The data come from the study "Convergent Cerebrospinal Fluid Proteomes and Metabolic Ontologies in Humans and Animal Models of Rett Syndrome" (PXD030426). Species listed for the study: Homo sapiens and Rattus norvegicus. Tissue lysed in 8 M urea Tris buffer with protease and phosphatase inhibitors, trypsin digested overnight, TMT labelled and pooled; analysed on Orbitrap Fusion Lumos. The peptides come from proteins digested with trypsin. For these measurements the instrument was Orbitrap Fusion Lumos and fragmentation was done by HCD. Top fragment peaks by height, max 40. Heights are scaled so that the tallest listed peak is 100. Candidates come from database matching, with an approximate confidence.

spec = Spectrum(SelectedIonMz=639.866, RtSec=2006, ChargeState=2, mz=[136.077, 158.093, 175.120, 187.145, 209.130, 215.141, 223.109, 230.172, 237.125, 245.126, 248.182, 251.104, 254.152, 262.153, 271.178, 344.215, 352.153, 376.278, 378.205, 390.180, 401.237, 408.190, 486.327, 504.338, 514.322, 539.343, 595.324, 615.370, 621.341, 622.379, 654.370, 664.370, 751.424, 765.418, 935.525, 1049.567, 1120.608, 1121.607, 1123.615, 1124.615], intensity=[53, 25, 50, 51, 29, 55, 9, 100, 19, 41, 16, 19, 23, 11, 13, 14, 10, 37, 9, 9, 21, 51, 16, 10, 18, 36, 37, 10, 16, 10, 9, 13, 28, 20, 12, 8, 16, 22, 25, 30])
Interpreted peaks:
376.28 → y1
504.34 → y2
664.37 → y3
765.42 → y4
935.53 → y6
344.22 → b1
401.24 → b2
514.32 → b3
615.37 → b4
486.33 → a3
230.17 → intact tag
Best match: [+229.1629]-NGITC[+57.0215]QK[+229.1629]
Conf.: 99%
Runners-up: none
Modified residues: a TMT 6/10/11-plex tag on the N-terminus, carbamidomethylation on C5 and a TMT 6/10/11-plex tag on K7; Monoisotopic mass: 1277.7168 Da; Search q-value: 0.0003; Source protein: Plasminogen (PLG, P00747); Neutral mass: 1277.717 Da; Residues the ladder does not order: none